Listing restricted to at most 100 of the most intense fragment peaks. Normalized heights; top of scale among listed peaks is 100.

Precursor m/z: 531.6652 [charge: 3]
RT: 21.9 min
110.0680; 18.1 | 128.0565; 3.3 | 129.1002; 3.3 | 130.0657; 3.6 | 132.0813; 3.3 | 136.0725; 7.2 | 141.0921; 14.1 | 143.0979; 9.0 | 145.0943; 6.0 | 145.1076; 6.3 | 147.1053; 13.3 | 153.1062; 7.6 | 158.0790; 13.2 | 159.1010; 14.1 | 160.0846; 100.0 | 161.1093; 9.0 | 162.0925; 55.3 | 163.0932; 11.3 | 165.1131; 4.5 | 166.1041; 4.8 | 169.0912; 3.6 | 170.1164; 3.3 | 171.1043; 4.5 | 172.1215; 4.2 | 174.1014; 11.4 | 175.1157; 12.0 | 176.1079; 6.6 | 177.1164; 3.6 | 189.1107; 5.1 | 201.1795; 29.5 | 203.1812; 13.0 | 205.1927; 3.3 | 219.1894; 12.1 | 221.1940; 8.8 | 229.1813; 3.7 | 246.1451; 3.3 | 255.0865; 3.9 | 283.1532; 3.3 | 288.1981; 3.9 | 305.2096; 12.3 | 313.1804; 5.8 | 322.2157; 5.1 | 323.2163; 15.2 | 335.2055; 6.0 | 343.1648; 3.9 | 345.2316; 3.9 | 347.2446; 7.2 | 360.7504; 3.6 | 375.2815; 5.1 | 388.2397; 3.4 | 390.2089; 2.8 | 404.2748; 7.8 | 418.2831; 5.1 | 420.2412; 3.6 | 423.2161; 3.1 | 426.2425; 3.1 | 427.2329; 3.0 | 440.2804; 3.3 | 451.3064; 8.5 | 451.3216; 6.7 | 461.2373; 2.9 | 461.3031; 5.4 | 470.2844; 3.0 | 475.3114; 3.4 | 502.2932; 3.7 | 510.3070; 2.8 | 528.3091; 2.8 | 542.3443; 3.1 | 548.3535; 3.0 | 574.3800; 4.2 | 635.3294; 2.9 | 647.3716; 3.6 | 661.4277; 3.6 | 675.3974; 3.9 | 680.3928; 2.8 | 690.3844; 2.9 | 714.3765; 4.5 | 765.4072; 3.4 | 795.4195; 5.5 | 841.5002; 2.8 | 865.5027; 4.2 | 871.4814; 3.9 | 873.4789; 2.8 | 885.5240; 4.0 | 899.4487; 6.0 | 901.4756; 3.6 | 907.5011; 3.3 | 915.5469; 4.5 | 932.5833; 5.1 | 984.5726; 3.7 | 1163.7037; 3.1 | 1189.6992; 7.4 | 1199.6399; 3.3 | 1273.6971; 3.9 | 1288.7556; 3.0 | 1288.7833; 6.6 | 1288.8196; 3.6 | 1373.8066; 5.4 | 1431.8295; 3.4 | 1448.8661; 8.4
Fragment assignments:
175.1157,y1 +R
288.1981,y2 +L
360.7504,y3++ +K[iTRAQ8plex]
932.5833,y5 +PD
510.3070,y6++ +S
1189.6992,y8 +GI
404.2748,b1 +[iTRAQ8plex]-V
461.3031,b2 +G
574.3800,b3 +I
661.4277,b4 +S
873.4789,b6 +PD
915.5469,y5-NH3
1288.7833,b7-NH3
305.2096,tag ion
First choice: [iTRAQ8plex]-VGISPDK[iTRAQ8plex]LR (confidence 0.90)
Formula: C57[13C]14H125N19[15N]2O19
Precursor mass error: -8.4 ppm
Intensity explained: 11%
Cleavages seen: 7 of 8
Residues whose order the peaks leave open: P5-D6

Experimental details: The origin of the sample is Mus musculus. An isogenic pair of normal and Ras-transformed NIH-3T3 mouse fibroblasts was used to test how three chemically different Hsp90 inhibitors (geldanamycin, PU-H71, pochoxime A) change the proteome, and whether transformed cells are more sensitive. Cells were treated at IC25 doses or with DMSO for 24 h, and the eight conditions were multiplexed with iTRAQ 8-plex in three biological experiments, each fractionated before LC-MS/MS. Experimental condition: material: cultured fibroblast cells; time: 24 h treatment; medium: DMEM with 10% fetal bovine serum; mixed in run: normal NIH-3T3 and Ras-transformed NIH-3T3 cells treated with vehicle (DMSO), geldanamycin, PU-H71 or pochoxime A. Digestion enzyme: trypsin. Source instrument: TripleTOF 5600.